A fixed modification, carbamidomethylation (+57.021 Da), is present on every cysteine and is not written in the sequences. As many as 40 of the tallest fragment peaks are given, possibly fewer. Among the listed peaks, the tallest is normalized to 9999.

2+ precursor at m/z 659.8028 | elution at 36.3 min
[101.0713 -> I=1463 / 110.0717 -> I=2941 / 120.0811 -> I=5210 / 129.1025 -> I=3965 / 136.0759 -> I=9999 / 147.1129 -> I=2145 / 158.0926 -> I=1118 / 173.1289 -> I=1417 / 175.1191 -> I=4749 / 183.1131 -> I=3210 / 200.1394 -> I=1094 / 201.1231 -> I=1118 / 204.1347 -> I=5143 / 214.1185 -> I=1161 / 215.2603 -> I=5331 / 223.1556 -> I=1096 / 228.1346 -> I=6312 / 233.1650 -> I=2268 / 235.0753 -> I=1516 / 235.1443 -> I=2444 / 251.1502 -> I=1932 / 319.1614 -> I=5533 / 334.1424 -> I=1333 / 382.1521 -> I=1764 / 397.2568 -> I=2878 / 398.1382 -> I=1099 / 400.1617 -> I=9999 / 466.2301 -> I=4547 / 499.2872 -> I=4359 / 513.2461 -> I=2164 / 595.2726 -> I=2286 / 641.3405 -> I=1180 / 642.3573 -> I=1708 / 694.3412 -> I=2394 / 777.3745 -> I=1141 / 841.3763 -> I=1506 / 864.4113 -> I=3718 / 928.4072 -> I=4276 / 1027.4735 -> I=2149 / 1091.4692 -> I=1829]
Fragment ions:
147.1129: y1 +K
204.1347: y2 +G
319.1614: y3 +N(+0.98)
466.2301: y4 +F
595.2726: y5 +E
694.3412: y6 +V
841.3763: y7 +M(+15.99)
928.4072: y8 +S
1091.4692: y9 +Y
228.1346: b3 +GAV
129.1025: y1-18
777.3745: y7-64
864.4113: y8-64
1027.4735: y9-64
101.0713: a2
200.1394: a3
235.0753: int SM(+15.99)
334.1424: int SM(+15.99)V
398.1382: int YSM(+15.99)
120.0811: imm F
136.0759: imm Y
Best match: GAVYSM(+15.99)VEFN(+0.98)GK
Confidence in the match: very high
Lower-ranked matches: nothing close
PTMs: oxidation on M6 and deamidation on N10 | Chemical formula: C58H87N13O20S | Precursor mass error: -0.0 ppm | Intensity explained: 57% | Bond coverage: 9 of 11 | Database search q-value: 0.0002 | Residues whose order the peaks leave open: G1-V3

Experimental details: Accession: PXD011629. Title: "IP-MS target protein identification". Sample details: material: SDS-PAGE gel band of immunoprecipitate; treatment: immunoprecipitation with monoclonal antibody; extract: antibody pull-down, in-gel digest. The digesting enzyme was trypsin. The spectra were recorded with HCD fragmentation.